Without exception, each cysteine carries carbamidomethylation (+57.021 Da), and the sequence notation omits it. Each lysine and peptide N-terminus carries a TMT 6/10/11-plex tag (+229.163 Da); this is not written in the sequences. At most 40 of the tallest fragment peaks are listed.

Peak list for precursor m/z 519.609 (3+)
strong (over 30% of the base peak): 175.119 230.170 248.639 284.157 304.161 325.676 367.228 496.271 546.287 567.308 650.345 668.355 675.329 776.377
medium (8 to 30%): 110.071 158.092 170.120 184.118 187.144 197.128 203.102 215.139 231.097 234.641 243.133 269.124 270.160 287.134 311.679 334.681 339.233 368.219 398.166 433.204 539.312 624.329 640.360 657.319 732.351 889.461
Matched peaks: y1 175.12, y2 304.16, y3 433.20, y4 546.29, y5 675.33, y6 776.38, y7 889.46, b1 367.23, b1++ 184.12, b2 496.27, b2++ 248.64, b3 567.31, b3++ 284.16, b4 668.36, b4++ 334.68, y1-NH3 158.09, y2-NH3 287.13, y5-H2O 657.32, b4-H2O 650.35, b4-H2O++ 325.68, a1 339.23, a3 539.31, a4 640.36, internal TI-CO 187.14, internal TI-H2O 197.13, internal TE-CO 203.10, internal TI 215.14, internal TE 231.10, internal EL 243.13, H immonium 110.07, cleaved tag 230.17
Assignment: HEATITELEER (0.99)
Mods: only the fixed ones
Matched intensity: 90%
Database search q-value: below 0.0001
Protein: Myosin heavy chain, non-muscle (zip, Q99323)
Location: 1116-1126
Precursor neutral mass: 1555.805 Da

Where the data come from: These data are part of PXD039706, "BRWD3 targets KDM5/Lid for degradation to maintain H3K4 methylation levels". The sample material stems from Drosophila melanogaster. Conditions of this sample: material: embryos; time: 18-24 h after egg laying; extract: anti-HA immunoprecipitation; mixed conditions: BRWD3-HA IP and Oregon-R control IP, 3 replicates each. The peptides come from proteins digested with trypsin. Note that the data were acquired on Orbitrap Fusion with HCD fragmentation.